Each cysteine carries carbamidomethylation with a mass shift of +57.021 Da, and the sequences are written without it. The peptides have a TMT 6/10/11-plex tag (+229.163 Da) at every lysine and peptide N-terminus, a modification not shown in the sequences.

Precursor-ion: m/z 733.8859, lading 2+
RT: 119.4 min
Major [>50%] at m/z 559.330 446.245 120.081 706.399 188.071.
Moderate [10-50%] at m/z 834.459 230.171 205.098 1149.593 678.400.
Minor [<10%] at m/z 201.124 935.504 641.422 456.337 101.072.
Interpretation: TDIFQTVDLW
Match confidence: almost certain, 99%
Next best: none in contention
Formula: C66[13C]4H104N13[15N]O20; Precursor error: -5.7 ppm; Explained intensity: 86%; Bond coverage: 7 of 9; Precursor neutral mass: 1465.757 Da
Annotation: y1 at 205.098, b2 at 446.245, b3 at 559.330, b4 at 706.399, b5 at 834.459, b6 at 935.504, b8 at 1149.593, a4 at 678.400, internal-TV at 201.124, immonium Q at 101.072, immonium F at 120.081, tag ion at 230.171

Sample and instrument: The biological material was derived from Danio rerio. Recorded for this sample: material: liver; time: 21 days exposure. Proteolytic enzyme: trypsin. Tandem mass spectra were obtained on Q Exactive.